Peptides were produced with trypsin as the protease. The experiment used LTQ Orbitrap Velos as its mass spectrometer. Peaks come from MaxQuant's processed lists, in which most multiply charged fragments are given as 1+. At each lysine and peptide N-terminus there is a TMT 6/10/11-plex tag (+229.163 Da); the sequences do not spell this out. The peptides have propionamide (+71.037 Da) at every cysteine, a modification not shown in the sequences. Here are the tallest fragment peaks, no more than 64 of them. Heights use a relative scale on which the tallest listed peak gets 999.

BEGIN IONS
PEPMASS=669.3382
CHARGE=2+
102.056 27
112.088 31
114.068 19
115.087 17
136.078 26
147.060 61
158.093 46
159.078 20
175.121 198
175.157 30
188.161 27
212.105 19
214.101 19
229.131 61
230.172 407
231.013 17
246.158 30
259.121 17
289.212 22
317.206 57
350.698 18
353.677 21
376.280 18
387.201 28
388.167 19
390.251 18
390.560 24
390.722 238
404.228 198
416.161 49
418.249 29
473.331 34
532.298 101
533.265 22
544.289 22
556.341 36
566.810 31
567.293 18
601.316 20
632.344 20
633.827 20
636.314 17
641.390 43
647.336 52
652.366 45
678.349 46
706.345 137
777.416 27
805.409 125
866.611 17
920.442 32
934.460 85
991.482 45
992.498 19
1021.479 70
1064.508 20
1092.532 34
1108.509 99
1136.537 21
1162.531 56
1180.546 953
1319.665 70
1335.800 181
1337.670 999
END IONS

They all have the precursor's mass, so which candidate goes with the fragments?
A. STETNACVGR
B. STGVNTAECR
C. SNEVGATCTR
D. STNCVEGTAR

Selected: D, STNCVEGTAR.

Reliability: 99%
Peak annotations: immonium E = 102.056; immonium R-NH3 = 112.088; y1-NH3 = 158.093; y1 = 175.121; y2-NH3 = 229.131; cleaved tag = 230.172; y2 = 246.158; a1 = 289.212; b1 = 317.206; y4-NH3 = 387.201; int NCV = 388.167; y4 = 404.228; b2 = 418.249; b3 = 532.298; y5 = 533.265; y6 = 632.344; a4 = 678.349; b4 = 706.345; a5 = 777.416; b5 = 805.409; y8 = 920.442; b6 = 934.460; b7 = 991.482; y9 = 1021.479; b8 = 1092.532